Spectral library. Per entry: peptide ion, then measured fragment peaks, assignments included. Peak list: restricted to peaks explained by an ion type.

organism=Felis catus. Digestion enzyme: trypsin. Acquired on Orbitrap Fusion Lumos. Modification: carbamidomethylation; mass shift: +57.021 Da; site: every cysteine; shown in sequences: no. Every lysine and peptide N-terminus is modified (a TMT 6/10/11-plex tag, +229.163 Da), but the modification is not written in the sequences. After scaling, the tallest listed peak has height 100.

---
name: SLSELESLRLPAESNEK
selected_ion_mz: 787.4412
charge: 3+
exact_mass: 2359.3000
peaks:
  230.17: 100  # tag ion
  317.20: 16  # b1
  376.28: 37  # y1
  430.29: 15  # b2
  618.37: 10  # a4
  619.36: 12  # y3
  622.85: 52  # b9++
  646.36: 26  # b4
  706.39: 14  # y4
  736.91: 28  # y11++
  759.44: 22  # b5
  781.43: 21  # precursor-H2O+++
  781.77: 36  # precursor-NH3+++
  835.43: 10  # y5
  857.98: 13  # y13++
  888.48: 26  # b6
  922.51: 10  # y14++
  928.49: 17  # b15++
  957.50: 12  # b7-H2O
  966.01: 26  # y15++
  975.52: 23  # b7
  993.01: 22  # b16++
  1003.53: 69  # y7
  1022.56: 31  # y16++
  1116.60: 21  # y8
  1227.68: 17  # b9-NH3
Estimated confidence: 99%